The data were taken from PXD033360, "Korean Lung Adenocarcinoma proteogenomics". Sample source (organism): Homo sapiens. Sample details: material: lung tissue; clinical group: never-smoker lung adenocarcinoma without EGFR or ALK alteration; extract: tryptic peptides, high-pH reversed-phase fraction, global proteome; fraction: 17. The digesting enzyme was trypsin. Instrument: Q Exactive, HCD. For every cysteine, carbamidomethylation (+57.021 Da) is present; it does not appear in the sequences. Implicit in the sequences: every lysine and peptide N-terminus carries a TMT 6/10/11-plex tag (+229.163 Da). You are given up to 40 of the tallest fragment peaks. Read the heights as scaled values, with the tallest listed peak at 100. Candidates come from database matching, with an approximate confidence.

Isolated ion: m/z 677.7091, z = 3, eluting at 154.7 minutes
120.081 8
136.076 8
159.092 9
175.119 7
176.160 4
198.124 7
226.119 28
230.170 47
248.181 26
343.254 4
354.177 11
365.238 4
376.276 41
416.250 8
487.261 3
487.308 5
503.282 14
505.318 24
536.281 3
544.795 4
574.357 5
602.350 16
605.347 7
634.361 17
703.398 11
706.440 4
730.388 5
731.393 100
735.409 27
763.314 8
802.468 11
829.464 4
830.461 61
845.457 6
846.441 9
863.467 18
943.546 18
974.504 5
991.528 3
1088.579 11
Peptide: WSVEVIPQQTEEK (firm)
Mods: only the fixed ones | Molecular formula: C86[13C]8H149N19[15N]2O28 | Theoretical neutral mass: 2030.1090 Da | Matched intensity: 85% | Bond coverage: 12 of 12 | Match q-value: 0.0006 | Source protein: Diacylglycerol kinase alpha (DGKA, P23743) | Taxon: Homo sapiens | Observed mass: 2030.105 Da | Order not shown by the fragments: none
Fragment assignments: 376.276 [y1], 505.318 [y2], 634.361 [y3], 735.409 [y4], 863.467 [y5], 991.528 [y6], 1088.579 [y7], 544.795 [y7++], 416.250 [b1], 503.282 [b2], 602.350 [b3], 731.393 [b4], 830.461 [b5], 943.546 [b6], 487.308 [y2-H2O], 845.457 [y5-H2O], 846.441 [y5-NH3], 974.504 [y6-NH3], 487.261 [y6-H2O++], 536.281 [y7-NH3++], 574.357 [a3], 703.398 [a4], 802.468 [a5], 198.124 [internal-PQ-CO], 226.119 [internal-PQ], 354.177 [internal-PQQ], 159.092 [immonium W], 230.170 [intact tag]